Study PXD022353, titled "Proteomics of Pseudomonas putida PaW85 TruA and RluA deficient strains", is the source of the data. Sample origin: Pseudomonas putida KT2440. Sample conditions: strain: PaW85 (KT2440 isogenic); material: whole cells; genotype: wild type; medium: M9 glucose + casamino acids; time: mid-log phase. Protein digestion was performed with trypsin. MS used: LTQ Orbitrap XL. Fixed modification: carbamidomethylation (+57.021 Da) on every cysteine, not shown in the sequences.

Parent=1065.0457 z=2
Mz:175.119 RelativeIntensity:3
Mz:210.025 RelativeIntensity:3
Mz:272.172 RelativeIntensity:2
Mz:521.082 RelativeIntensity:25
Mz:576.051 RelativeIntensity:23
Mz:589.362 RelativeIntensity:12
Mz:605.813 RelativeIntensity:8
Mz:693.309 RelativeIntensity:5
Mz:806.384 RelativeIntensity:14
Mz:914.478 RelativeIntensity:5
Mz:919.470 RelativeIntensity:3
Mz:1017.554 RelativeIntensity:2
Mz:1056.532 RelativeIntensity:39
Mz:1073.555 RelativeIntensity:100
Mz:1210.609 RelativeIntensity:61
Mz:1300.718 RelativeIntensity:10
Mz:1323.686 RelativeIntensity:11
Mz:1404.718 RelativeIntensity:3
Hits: {"VSDLYDLIHPNASDTLTVR": "90%"}
Modified residues: none
Theoretical neutral mass: 2128.0800 Da
Bond coverage: 7 of 18
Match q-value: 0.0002
Protein match: Peroxidase (PP_0235, Q88R98)
Position in protein: 104-122
Protein's organism: Pseudomonas putida
Order not shown by the fragments: V1-D3, L4-D6, P10-D14, T15-V18
Ions assigned:
Mz:175.119 RelativeIntensity:3 ann:y1
Mz:210.025 RelativeIntensity:3 ann:unknown
Mz:272.172 RelativeIntensity:2 ann:unknown
Mz:521.082 RelativeIntensity:25 ann:unknown
Mz:576.051 RelativeIntensity:23 ann:unknown
Mz:589.362 RelativeIntensity:12 ann:y5
Mz:605.813 RelativeIntensity:8 ann:y11²⁺
Mz:693.309 RelativeIntensity:5 ann:b6
Mz:806.384 RelativeIntensity:14 ann:b7
Mz:914.478 RelativeIntensity:5 ann:y16²⁺
Mz:919.470 RelativeIntensity:3 ann:b8
Mz:1017.554 RelativeIntensity:2 ann:unknown
Mz:1056.532 RelativeIntensity:39 ann:b9
Mz:1073.555 RelativeIntensity:100 ann:y10
Mz:1210.609 RelativeIntensity:61 ann:y11
Mz:1300.718 RelativeIntensity:10 ann:unknown
Mz:1323.686 RelativeIntensity:11 ann:y12
Mz:1404.718 RelativeIntensity:3 ann:unknown